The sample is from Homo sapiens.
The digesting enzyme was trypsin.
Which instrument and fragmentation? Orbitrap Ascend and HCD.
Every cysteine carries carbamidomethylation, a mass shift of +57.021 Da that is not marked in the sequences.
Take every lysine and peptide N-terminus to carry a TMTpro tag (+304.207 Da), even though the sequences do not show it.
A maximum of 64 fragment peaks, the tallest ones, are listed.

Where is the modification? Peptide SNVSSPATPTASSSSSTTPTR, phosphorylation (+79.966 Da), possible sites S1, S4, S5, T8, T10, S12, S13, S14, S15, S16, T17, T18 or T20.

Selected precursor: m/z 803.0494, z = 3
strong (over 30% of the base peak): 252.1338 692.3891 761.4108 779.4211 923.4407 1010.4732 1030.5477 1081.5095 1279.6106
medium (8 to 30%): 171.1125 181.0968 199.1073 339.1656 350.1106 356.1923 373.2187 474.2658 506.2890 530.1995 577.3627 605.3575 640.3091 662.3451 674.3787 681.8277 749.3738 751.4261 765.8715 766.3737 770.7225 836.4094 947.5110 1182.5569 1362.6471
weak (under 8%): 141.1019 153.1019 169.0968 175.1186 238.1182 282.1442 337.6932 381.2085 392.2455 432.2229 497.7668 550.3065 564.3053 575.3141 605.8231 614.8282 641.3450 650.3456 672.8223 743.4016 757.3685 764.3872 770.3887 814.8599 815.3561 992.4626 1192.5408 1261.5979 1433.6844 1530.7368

Judged by y13(2+) at 640.3091, y12 at 1182.5569 and y13 at 1279.6106, the fit is to T8 and not to T10. The fragment evidence, b5 at 779.4211, y16(2+) at 814.8599 and b7 at 947.5110, agrees with T8 but not with S5. T8 fits b4 at 692.3891, b5 at 779.4211 and b7 at 947.5110; the alternative, S4, fails to. The answer is T8, corresponding to SNVSSPAT(ph)PTASSSSSTTPTR.

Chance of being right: 0.99
Assigned peaks: 141.10 int(PA-CO); 169.10 int(PA); 171.11 int(PT-CO); 175.12 y1; 181.10 int(PT-H2O); 199.11 int(PT); 350.11 int(PAT(ph)); 356.19 y3-NH3; 373.22 y3; 392.25 b1; 474.27 y4; 506.29 b2; 575.31 y5; 577.36 a3; 605.36 b3; 640.31 y13(2+); 662.35 y6; 674.38 b4-H2O; 681.83 y14-H3PO4(2+); 692.39 b4; 749.37 y7; 751.43 a5; 761.41 b5-H2O; 765.87 y16-H3PO4(2+); 766.37 y16-H3PO4(2+) iso1; 770.39 prec-H3PO4(3+); 770.72 prec-H3PO4(3+) iso1; 779.42 b5; 814.86 y16(2+); 815.36 y16(2+) iso1; 836.41 y8; 923.44 y9; 947.51 b7; 992.46 y10-H2O; 1010.47 y10; 1030.55 b8-H3PO4; 1081.51 y11; 1182.56 y12; 1261.60 y13-H2O; 1279.61 y13; 1362.65 y14-H3PO4; 1433.68 y15-H3PO4; 1530.74 y16-H3PO4